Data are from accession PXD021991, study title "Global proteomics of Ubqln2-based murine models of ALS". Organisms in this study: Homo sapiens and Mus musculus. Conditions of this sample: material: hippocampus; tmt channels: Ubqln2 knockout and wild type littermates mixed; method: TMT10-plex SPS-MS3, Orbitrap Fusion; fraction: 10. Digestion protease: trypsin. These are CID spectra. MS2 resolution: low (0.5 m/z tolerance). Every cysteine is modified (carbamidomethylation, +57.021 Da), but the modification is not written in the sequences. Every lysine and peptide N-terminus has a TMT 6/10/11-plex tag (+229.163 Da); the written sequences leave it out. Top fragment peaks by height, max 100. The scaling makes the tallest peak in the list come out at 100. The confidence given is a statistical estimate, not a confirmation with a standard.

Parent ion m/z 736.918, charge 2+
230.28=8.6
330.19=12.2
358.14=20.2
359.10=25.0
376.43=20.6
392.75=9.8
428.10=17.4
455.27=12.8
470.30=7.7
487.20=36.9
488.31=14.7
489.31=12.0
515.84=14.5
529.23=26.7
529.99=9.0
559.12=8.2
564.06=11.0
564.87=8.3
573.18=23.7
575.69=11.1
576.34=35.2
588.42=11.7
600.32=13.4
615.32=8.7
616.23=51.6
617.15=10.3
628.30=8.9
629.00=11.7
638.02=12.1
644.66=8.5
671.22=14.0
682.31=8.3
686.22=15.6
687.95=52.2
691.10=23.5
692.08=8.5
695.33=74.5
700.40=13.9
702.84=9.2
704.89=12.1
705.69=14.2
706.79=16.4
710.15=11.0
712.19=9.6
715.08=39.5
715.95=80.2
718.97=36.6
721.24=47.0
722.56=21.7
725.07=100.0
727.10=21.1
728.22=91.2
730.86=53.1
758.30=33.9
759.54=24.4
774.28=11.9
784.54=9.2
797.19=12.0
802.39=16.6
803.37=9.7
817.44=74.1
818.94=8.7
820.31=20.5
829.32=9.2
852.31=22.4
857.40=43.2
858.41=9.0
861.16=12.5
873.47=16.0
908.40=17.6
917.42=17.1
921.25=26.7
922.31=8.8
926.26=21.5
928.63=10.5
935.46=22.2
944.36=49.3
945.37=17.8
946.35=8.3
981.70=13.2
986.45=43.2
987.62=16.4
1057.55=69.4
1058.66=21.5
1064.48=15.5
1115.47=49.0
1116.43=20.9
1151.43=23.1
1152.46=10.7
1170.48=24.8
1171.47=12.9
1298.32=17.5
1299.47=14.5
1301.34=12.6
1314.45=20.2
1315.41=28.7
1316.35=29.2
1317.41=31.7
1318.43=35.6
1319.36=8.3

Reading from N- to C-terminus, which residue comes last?
R, arginine.

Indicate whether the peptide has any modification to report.
No reportable modification.

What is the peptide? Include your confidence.
1. QEEVSAAIIQR (confident, 99%)

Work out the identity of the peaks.
529.23 (y(4)) | 600.32 (y(5) +A) | 671.22 (y(6) +A) | 758.30 (y(7) +S) | 857.40 (y(8) +V) | 986.45 (y(9) +E) | 1115.47 (y(10) +E) | 358.14 (b(1) +Q) | 487.20 (b(2) +E) | 616.23 (b(3) +E) | 802.39 (b(5) +VS) | 944.36 (b(7) +AA) | 1057.55 (b(8) +I) | 1170.48 (b(9) +I) | 470.30 (b(2)-NH3) | 330.19 (a(1)) | 728.22 (precursor-H2O^2) | 488.31 (b(2) isotope) | 617.15 (b(3) isotope) | 803.37 (b(5) isotope) | 858.41 (y(8) isotope) | 945.37 (b(7) isotope) | 987.62 (y(9) isotope) | 1058.66 (b(8) isotope) | 1116.43 (y(10) isotope) | 1171.47 (b(9) isotope)